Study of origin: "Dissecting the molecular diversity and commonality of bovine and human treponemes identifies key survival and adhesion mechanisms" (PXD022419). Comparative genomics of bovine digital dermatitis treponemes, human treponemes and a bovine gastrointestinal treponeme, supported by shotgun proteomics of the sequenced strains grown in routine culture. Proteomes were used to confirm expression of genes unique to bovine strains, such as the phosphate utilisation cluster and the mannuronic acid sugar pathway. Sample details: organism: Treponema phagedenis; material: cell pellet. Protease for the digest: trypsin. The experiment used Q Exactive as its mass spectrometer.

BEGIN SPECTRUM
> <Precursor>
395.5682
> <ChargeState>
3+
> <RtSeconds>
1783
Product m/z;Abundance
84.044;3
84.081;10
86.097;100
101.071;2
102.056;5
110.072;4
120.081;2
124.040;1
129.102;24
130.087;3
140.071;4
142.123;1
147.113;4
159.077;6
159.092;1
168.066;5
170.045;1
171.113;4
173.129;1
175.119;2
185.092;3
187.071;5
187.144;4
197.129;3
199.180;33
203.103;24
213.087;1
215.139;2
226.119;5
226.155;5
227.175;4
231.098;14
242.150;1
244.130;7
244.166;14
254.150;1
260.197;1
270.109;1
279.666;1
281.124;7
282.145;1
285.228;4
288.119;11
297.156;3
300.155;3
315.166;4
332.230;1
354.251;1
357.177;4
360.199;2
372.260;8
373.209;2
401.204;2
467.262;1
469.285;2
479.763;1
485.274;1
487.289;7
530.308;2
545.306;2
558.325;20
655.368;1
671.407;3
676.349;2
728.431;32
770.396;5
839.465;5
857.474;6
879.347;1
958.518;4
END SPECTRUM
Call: LITEGLADKPK (0.99)
Elemental formula: C53H93N13O17 | Calculated monoisotopic mass: 1183.6812 Da | Precursor error: +1.3 ppm | Backbone bonds with an ion: 9 of 10 | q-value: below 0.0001 | Measured neutral mass: 1183.683 Da
Assigned peaks:
| m/z | ion |
|---|---|
| 84.044 | imm. E-H2O |
| 84.081 | imm. K-NH3 |
| 86.097 | imm. L/I |
| 102.056 | imm. E |
| 129.102 | y1-H2O |
| 130.087 | y1-NH3 |
| 147.113 | y1 |
| 159.077 | internal EG-CO |
| 171.113 | internal GL |
| 187.071 | internal EG |
| 187.144 | internal IT-CO |
| 197.129 | internal IT-H2O |
| 199.180 | a2 |
| 203.103 | internal TE-CO |
| 213.087 | internal TE-H2O |
| 215.139 | internal IT |
| 226.155 | y2-H2O |
| 227.175 | b2 |
| 231.098 | internal TE |
| 242.150 | internal GLA |
| 244.130 | internal DK |
| 244.166 | y2 |
| 270.109 | internal TEG-H2O |
| 279.666 | y5 2+ |
| 282.145 | internal EGL-H2O |
| 288.119 | internal TEG |
| 300.155 | internal EGL |
| 315.166 | internal ADK |
| 354.251 | y3-H2O |
| 357.177 | internal GLAD |
| 372.260 | y3 |
| 401.204 | internal ITEG |
| 479.763 | y9 2+ |
| 487.289 | y4 |
| 558.325 | y5 |
| 671.407 | y6 |
| 728.431 | y7 |
| 839.465 | y8-H2O |
| 857.474 | y8 |
| 958.518 | y9 |